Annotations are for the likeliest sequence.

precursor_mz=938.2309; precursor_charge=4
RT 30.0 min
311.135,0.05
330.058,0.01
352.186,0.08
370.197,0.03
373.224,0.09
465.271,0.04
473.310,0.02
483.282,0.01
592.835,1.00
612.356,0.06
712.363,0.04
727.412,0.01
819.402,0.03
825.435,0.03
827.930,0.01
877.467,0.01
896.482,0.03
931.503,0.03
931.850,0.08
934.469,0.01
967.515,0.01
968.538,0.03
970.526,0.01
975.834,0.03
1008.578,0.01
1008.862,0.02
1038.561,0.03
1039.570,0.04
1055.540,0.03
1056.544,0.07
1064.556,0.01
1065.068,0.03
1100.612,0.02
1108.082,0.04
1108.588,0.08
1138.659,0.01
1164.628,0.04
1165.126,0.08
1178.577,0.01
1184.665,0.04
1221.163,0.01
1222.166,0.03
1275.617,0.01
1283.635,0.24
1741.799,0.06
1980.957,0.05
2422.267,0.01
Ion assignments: 473.310 [y5] | 931.503 [y9] | 1184.665 [y11] | 592.835 [y11^2] | 975.834 [y26^3] | 1055.540 [y29^3] | 311.135 [b3] | 825.435 [b8] | 1283.635 [b23^2] | 373.224 [internal PFK] | 712.363 [internal PRIETD]
Call: [+27.9949]-NAPFKPAAPPEWNLADLYVGRDDPRIETDLAAAK, very weak

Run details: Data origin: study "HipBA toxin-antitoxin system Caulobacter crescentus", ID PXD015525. The sample material stems from Caulobacter vibrioides NA1000. The study examines three hipBA toxin-antitoxin modules in Caulobacter crescentus and their role in antibiotic persistence and phosphorylation of aminoacyl-tRNA synthetases. These runs are an initial phosphoproteome of unstressed wild-type NA1000 in exponential growth, analysed as strong cation exchange fractions enriched for phosphopeptides. Cells lysed by pressure disruption, TCA/acetone protein precipitation, Lys-C/trypsin digestion, SCX fractionation, Fe-IMAC phosphopeptide enrichment; nano-LC C18 reversed phase, Q Exactive data-dependent MS/MS, positive mode. Conditions of this sample: strain: NA1000; material: cells; genotype: wild type; time: exponential phase; medium: PYE; extract: SCX fraction, IMAC phosphopeptide enrichment. Protease for the digest: trypsin. Which instrument and fragmentation? Q Exactive and HCD.